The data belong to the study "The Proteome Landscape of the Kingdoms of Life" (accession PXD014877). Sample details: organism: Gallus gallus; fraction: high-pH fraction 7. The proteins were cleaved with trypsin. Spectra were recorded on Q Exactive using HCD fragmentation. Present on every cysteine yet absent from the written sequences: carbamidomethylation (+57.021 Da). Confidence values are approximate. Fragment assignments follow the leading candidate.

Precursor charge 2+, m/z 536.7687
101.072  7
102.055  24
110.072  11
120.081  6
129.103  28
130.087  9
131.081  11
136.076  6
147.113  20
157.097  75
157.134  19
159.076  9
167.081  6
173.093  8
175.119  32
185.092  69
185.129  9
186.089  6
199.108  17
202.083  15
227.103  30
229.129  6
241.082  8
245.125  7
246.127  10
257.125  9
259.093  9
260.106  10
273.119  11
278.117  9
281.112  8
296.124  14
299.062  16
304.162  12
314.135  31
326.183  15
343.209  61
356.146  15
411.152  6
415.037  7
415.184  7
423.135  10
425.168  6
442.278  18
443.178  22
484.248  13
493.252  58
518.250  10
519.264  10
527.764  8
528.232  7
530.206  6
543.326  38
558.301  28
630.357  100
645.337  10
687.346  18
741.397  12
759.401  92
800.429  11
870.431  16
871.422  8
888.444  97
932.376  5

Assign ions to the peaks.
630.357  y6
888.444  y8
759.401  y7
157.097  a2
185.092  b2
343.209  y3
493.252  y9^2+
543.326  y5
175.119  y1
314.135  b3
227.103  int PE
102.055  immonium E
443.178  b4
442.278  y4
199.108  int PE-CO
870.431  y8-H2O
356.146  int PEE
326.183  y3-NH3
296.124  b3-H2O
484.248  y9-H2O^2+
741.397  y7-H2O
259.093  int EE
527.764  precursor-H2O^2+
241.082  int EE-H2O
871.422  y8-NH3
415.184  a4
425.168  b4-H2O
229.129  y2-NH3
530.206  b5
167.081  b2-H2O

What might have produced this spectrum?
SPEESTVPAR, 99%

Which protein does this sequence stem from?
Tensin-1 (TNS1, Q04205, Gallus gallus), residues 992 to 1001 (shared; other genes: 5).

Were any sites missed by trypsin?
Zero.

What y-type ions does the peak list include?
y1, y3, y4, y5, y6, y7, y8 and y9.

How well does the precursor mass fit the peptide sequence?
The deviation from the calculated m/z of 536.7671 is +3.0 ppm.